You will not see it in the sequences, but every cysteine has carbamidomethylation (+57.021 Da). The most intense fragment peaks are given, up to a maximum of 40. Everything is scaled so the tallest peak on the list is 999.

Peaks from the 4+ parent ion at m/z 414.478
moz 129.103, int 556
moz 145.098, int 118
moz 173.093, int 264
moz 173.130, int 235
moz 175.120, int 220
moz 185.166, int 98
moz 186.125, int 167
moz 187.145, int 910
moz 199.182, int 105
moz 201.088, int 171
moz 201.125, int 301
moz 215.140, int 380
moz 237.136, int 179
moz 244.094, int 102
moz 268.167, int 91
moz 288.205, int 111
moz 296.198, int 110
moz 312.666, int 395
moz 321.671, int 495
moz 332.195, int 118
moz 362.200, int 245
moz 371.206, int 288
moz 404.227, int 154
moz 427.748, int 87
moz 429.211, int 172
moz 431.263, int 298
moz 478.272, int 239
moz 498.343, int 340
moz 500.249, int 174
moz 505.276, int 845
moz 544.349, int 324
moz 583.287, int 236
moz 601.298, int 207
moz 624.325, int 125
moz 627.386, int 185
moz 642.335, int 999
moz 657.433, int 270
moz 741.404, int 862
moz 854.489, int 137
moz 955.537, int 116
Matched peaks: 175.120 = y1 +R, 404.227 = y3 +QT, 505.276 = y4 +T, 642.335 = y5 +H, 321.671 = y5^2, 741.404 = y6 +V, 371.206 = y6^2, 854.489 = y7 +I, 427.748 = y7^2, 955.537 = y8 +T, 478.272 = y8^2, 186.125 = b2 +GK, 429.211 = b5 +GAD, 500.249 = b6 +A, 601.298 = b7 +T, 624.325 = y5-H2O, 312.666 = y5-H2O^2, 362.200 = y6-H2O^2, 583.287 = b7-H2O, 145.098 = int. AT-CO, 173.093 = int. AT, 173.130 = int. TV-CO, 187.145 = int. TI-CO, 201.125 = int. TV, 215.140 = int. TI, 237.136 = int. VH, 244.094 = int. GAD
Likeliest peptide: GKGADATVTIVHTQTR
Confidence: 99%
Formula: C69H119N23O24; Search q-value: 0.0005; From protein: Bifunctional protein FolD (folD, Q1Q648); Position in protein: 185-200; Neutral mass: 1653.883 Da; Residues whose order the peaks leave open: G1-K2, G3-D5, Q14-T15

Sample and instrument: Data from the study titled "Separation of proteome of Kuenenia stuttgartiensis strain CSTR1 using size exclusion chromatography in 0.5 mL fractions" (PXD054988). Taxon: Candidatus Kuenenia stuttgartensis. French press lysis, SEC (Superdex 200, 100 mM ammonium bicarbonate), GAPDH internal standard, DTT/IAA, trypsin digestion, C18 desalting, nano-LC-MS/MS on Orbitrap Fusion, 60 min gradient. Conditions of this sample: run type: fraction series; strain: CSTR1; material: cell extract; extract: size exclusion fraction F17 (0.5 mL); fraction: F17. Digestion enzyme: trypsin. How were the spectra acquired? On Orbitrap Fusion, using HCD.